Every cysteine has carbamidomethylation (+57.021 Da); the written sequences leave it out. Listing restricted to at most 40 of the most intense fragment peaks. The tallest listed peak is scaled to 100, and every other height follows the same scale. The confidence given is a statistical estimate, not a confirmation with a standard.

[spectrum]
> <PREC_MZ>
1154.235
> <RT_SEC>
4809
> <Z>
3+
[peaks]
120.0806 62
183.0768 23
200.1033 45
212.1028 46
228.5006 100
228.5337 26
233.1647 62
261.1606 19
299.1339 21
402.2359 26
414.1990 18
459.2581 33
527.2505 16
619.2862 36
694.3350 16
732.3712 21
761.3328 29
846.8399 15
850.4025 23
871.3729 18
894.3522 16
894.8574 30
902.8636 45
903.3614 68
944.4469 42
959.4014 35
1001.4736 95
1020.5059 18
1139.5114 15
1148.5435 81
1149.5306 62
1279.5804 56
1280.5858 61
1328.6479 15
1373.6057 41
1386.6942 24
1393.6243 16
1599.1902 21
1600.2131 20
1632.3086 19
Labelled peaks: no ion series assigned
Candidates: no confident match

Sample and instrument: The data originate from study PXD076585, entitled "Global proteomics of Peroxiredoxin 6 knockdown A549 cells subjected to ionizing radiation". The material is from Homo sapiens. The study asks which proteome changes make Peroxiredoxin 6 (PRDX6) knockdown A549 lung cancer cells more sensitive to ionizing-radiation-induced cell death. Cells were given PRDX6 knockdown, 4 Gy ionizing radiation, or both, and profiled by global proteomics. Cells lysed in TEAB/SDC, reduced with TCEP, alkylated with iodoacetamide, trypsin-digested, SDC removed with TFA, desalted; 500 ng on a PepMap C18 nanoLC, 100 min gradient, Orbitrap Exploris 480, DDA Top40 with HCD. Recorded for this sample: strain: A549; material: cells. Cleavage enzyme: trypsin. The instrument was Orbitrap Exploris 480, and the fragmentation method was HCD.